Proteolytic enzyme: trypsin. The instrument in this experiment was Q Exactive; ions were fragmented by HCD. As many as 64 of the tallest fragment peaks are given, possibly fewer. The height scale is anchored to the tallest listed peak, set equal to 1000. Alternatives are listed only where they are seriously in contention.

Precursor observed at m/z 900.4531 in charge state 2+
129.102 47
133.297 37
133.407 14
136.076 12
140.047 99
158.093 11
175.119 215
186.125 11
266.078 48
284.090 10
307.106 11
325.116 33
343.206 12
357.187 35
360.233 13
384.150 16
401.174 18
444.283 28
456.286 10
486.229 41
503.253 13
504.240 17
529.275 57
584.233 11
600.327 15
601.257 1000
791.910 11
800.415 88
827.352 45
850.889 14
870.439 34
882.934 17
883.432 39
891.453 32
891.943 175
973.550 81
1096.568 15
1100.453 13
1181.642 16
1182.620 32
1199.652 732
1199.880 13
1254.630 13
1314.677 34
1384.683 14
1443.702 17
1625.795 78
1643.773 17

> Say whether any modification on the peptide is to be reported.
Yes: carbamidomethylation on K13.

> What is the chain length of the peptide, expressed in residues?
Residue count: 14.

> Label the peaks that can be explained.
[(175.12, "y1"), (360.23, "y2"), (973.55, "y7"), (1199.65, "y9"), (600.33, "y9(2+)"), (1314.68, "y10"), (1443.70, "y11"), (800.42, "y12(2+)"), (357.19, "b3"), (486.23, "b4"), (601.26, "b5"), (827.35, "b7"), (1100.45, "b9"), (1625.80, "b13"), (158.09, "y1-NH3"), (343.21, "y2-NH3"), (456.29, "y3-NH3"), (1181.64, "y9-H2O"), (1182.62, "y9-NH3"), (791.91, "y12-NH3(2+)"), (584.23, "b5-NH3"), (891.45, "p-H2O(2+)"), (891.94, "p-NH3(2+)"), (401.17, "internal RED")]

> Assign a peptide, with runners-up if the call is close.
{"AEREDPEWSLNIK(cam)R": 0.90}

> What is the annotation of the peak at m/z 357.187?
m/z 357.187 is assigned as b3, that is, the first 3 residues (AER), charge 1+.

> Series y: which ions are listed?
y1, y2, y7, y9, y10, y11 and y12.

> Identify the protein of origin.
Vitellogenin (NEMVEDRAFT_v1g205229, A7S177), residues 192 to 205.